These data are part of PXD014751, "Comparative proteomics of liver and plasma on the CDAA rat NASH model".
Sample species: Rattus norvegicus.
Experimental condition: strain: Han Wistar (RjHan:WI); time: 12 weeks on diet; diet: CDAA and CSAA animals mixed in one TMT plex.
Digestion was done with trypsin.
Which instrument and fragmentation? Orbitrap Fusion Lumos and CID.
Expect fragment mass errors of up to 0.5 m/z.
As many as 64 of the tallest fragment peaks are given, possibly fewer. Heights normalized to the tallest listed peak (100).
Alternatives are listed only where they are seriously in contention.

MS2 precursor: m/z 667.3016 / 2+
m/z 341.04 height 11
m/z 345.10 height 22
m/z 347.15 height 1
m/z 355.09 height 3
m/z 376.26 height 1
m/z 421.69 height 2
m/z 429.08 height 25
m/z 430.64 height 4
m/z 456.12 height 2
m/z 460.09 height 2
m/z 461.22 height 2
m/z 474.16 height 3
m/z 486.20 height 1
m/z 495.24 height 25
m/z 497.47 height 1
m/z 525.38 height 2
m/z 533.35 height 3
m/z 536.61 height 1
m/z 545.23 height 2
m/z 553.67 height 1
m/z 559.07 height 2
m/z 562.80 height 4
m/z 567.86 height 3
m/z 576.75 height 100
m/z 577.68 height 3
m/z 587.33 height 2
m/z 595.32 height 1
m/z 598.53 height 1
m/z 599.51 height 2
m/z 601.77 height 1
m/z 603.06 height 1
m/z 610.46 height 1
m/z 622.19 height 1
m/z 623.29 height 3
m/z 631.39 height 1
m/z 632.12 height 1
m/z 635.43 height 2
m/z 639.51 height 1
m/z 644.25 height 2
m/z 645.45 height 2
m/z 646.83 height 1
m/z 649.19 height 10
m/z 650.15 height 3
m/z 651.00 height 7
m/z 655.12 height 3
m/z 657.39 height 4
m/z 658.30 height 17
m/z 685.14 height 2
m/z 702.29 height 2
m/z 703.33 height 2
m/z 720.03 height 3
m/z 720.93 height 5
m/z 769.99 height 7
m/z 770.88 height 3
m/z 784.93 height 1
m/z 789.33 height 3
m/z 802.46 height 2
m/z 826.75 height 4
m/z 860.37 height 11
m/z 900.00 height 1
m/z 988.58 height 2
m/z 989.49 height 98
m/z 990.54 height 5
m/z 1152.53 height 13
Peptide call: [TMT6plex]-EDIDSAEYY (confident)
Mods: a TMT 6/10/11-plex tag on the N-terminus | Theoretical neutral mass: 1332.5924 Da | Error: -2.8 ppm | Matched intensity: 38% | Bond coverage: 5 of 8 | Specificity: one end was not made by the enzyme
Matched peaks: 345.10 [y2], 587.33 [b3], 658.30 [precursor-H2O 2+], 702.29 [b4], 789.33 [b5], 860.37 [y7 or b6], 989.49 [b7], 990.54 [b7 isotope], 1152.53 [b8]